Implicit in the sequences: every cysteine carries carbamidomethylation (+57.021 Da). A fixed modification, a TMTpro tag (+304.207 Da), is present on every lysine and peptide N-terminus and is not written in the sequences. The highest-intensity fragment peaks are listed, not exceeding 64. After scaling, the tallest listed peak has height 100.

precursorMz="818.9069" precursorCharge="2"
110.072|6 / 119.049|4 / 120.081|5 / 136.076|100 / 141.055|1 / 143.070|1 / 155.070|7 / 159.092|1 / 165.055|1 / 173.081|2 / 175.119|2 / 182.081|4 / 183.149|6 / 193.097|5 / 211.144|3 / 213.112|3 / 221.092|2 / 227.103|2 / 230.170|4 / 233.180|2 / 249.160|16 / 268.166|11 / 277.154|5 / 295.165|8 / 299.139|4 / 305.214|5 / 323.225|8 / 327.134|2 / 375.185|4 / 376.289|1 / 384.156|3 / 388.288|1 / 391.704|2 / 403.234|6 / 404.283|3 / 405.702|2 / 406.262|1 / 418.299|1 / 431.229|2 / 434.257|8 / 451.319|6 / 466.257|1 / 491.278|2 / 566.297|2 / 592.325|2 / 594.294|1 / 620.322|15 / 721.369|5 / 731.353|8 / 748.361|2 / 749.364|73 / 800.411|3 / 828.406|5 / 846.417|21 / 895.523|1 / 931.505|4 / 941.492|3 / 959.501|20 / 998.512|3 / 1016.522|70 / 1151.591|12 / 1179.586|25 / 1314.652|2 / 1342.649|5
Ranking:
  EGEEPLGYYIY: 99%
Modified residues: only the fixed ones | Calculated mass: 1635.7993 Da | Source protein: Myomesin-3 (MYOM3, A0A9F2N3M7) | Observed mass: 1635.799 Da | Peptide ends: one end was not made by the enzyme | Stretches of unproven order: none
Identified fragments: imm(Y) (136.076), y1 (182.081), int(PL-CO) (183.149), int(GY-CO) (193.097), int(PL) (211.144), int(GY) (221.092), int(EP) (227.103), int(PLG) (268.166), y2-H2O (277.154), y2 (295.165), int(YY-CO) (299.139), intact tag (305.214), int(YY) (327.134), int(GYY) (384.156), a1 (406.262), int(PLGY) (431.229), b1 (434.257), b2 (491.278), a3 (592.325), int(PLGYY) (594.294), b3 (620.322), a4 (721.369), b4-H2O (731.353), b4 (749.364), b5-H2O (828.406), b5 (846.417), a6 (931.505), b6-H2O (941.492), b6 (959.501), b7-H2O (998.512), b7 (1016.522), a8 (1151.591), b8 (1179.586), a9 (1314.652), b9 (1342.649)

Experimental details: The sample under study is from Python bivittatus. Digestion of the proteins employed trypsin. For these measurements the instrument was Q Exactive HF-X. Multiply charged fragments may be listed at their singly charged m/z, since the data were charge-deconvoluted.